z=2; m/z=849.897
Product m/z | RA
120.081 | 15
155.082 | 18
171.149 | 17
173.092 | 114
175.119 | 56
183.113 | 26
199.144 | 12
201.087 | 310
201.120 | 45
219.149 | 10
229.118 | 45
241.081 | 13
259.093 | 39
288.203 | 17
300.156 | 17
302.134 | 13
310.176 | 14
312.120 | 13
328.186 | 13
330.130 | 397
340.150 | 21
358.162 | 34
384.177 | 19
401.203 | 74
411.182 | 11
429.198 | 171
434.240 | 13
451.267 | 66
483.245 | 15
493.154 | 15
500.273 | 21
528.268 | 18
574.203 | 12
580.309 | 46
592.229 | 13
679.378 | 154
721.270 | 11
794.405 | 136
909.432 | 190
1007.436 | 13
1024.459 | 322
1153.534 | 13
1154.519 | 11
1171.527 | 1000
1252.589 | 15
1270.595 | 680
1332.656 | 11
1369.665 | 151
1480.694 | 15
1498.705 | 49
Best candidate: AEEVVFDDDVEYLR
Certainty: near certain
PTMs: none | Elemental formula: C75H111N17O28 | Intensity explained: 95% | Bond coverage: 12 of 13 | Protein match: DnaJ homolog subfamily C member 2 (LOC113502036, A0A7E5WEU6) | Position in protein: 55-68 | Precursor neutral mass: 1697.779 Da | Residues whose order the peaks leave open: A1-E2
Peak labels:
1171.53 y_9
1270.60 y_10
330.13 b_3
1024.46 y_8
201.09 b_2
909.43 y_7
429.20 b_4
679.38 y_5
1369.67 y_11
794.41 y_6
173.09 a_2
401.20 a_4
451.27 y_3
175.12 y_1
1498.71 y_12
580.31 y_4
229.12 internal EV
259.09 internal EE
358.16 internal EEV
500.27 a_5
340.15 internal EEV-H2O
528.27 b_5
288.20 y_2
171.15 internal VV-CO
1252.59 y_10-H2O
493.15 internal FDDD
1480.69 y_12-H2O
120.08 imm(F)
310.18 internal EVV-H2O
241.08 internal EE-H2O
312.12 b_3-H2O
302.13 a_3
434.24 y_3-NH3
328.19 internal EVV
1007.44 y_8-NH3
199.14 internal VV

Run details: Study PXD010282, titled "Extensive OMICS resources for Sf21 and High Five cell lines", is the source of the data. The study's record names Spodoptera frugiperda and Trichoplusia ni. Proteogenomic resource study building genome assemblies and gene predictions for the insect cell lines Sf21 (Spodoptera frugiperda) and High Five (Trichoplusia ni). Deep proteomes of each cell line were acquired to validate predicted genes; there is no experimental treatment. Recorded for this sample: strain: High Five; material: cells; extract: tryptic peptides, high pH reversed-phase prefractionated; method: MaxQuant Andromeda peak list, HCD FTMS. The proteins had been digested by trypsin. The peak lists were processed by MaxQuant, which moves fragments of known charge to their 1+ m/z.